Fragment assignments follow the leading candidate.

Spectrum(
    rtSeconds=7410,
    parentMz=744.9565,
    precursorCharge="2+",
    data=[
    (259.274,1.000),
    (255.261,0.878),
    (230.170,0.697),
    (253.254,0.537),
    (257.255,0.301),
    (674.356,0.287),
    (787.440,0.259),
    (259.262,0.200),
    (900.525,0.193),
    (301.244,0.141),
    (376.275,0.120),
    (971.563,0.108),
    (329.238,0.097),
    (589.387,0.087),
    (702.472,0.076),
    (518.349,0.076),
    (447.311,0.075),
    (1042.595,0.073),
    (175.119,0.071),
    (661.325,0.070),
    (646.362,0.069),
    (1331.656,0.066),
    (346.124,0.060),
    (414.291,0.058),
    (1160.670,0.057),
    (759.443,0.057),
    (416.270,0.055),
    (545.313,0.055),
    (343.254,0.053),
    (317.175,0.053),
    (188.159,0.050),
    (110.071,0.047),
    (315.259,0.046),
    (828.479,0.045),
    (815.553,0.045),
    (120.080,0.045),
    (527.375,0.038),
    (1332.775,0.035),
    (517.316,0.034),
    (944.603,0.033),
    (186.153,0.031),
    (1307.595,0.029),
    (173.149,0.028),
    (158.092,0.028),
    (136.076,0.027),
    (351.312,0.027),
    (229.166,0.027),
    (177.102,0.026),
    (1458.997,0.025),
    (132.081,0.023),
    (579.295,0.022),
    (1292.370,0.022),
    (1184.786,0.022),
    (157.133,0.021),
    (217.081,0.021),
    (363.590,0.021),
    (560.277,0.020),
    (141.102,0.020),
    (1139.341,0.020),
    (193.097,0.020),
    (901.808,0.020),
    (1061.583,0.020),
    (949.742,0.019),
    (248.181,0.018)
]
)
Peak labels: 376.275 y1 +K(+229.16), 447.311 y2 +A, 518.349 y3 +A, 589.387 y4 +A, 702.472 y5 +L, 815.553 y6 +L, 944.603 y7 +E, 1160.670 y9 +SE, 329.238 b1 +(+229.16)-V, 416.270 b2 +S, 545.313 b3 +E, 674.356 b4 +E, 787.440 b5 +L, 900.525 b6 +L, 971.563 b7 +A, 1042.595 b8 +A, 301.244 a1, 517.316 a3, 646.362 a4, 759.443 a5, 346.124 int(SEE), 230.170 intact tag
Best match: (+229.16)-VSEELLAAAK(+229.16), firm
Modified residues: a TMT 6/10/11-plex tag on the N-terminus and a TMT 6/10/11-plex tag on K10 | Elemental formula: C61[13C]8H119N13[15N]2O20 | Calculated monoisotopic mass: 1487.8965 Da | Bonds covered: 9 of 9 | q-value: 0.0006

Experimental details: The specimen is from Mytilus galloprovincialis. Mediterranean mussels were challenged with waterborne Vibrio splendidus for 24 hours and hemolymph proteomes were compared with unchallenged controls. Hemocytes and serum were analysed separately, each as a TMT 10-plex of 5 control and 5 infected pools, fractionated into 8 high-pH fractions. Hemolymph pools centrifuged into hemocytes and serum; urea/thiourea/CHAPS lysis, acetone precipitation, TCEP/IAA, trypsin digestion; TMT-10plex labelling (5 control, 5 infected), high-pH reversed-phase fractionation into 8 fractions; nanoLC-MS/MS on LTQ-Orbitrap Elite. Experimental condition: run type: fraction series; material: hemocytes; tmt mix: 5 control and 5 Vibrio splendidus infected pools; fraction: high pH fraction 5. The proteins had been digested by trypsin. Instrument: LTQ Orbitrap Elite.